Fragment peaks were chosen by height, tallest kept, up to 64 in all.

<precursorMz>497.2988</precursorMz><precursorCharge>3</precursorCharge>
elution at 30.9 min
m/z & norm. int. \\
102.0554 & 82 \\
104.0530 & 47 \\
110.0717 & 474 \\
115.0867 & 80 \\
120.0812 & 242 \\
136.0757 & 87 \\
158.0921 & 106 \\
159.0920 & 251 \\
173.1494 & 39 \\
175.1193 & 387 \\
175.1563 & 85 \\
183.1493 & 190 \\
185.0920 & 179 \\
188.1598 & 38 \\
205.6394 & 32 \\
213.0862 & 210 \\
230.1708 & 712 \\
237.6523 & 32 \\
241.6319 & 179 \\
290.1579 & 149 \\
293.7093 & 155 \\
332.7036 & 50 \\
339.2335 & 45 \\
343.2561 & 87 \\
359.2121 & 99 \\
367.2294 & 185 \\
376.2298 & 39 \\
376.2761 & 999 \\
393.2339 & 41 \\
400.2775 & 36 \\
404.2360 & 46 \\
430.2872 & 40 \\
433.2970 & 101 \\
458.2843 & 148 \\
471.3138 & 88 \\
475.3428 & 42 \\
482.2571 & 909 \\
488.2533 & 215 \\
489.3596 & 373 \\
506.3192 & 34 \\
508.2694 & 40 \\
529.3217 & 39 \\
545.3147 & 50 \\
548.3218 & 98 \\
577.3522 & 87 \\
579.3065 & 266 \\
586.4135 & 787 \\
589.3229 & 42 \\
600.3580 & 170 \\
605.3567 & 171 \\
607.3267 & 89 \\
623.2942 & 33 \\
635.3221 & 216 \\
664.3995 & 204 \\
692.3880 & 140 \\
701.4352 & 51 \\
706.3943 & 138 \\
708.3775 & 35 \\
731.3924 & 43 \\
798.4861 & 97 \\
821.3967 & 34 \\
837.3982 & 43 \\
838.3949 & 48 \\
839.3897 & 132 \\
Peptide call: (+229.16)-HDPLPDPLK(+229.16)
Reliability: 99%
PTMs: a TMT 6/10/11-plex tag on the N-terminus and a TMT 6/10/11-plex tag on K9 | Chemical formula: C63[13C]8H114N14[15N]2O18 | Monoisotopic mass: 1488.8706 Da | Mass error: +2.7 ppm | Cleavages seen: 8 of 8 | Protein: Microtubule-associated protein 1S (MAP1S, Q66K74) | Residues: 821-829 | Precursor neutral mass: 1488.875 Da
Peaks accounted for: 110.0717 (imm(H)), 185.0920 (internal DP-CO), 213.0862 (internal DP), 230.1708 (whole tag), 241.6319 (b(2)(2+)), 290.1579 (b(3)(2+)), 293.7093 (y(3)(2+)), 339.2335 (a(1)), 367.2294 (b(1)), 376.2761 (y(1)), 482.2571 (b(2)), 489.3596 (y(2)), 579.3065 (b(3)), 586.4135 (y(3)), 664.3995 (a(4)), 692.3880 (b(4)), 701.4352 (y(4)), 798.4861 (y(5))

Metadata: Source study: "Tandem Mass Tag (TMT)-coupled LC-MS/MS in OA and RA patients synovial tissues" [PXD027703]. Species of origin: Homo sapiens. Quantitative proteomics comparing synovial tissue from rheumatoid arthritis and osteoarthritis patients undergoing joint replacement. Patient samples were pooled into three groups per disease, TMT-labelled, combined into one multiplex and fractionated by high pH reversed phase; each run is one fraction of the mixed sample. Conditions of this sample: run type: fraction series; material: synovial tissue; mixed groups: rheumatoid arthritis pools and osteoarthritis pools; extract: high pH reversed-phase peptide fraction. The protease here was trypsin. Note that the data were acquired on Q Exactive with HCD fragmentation.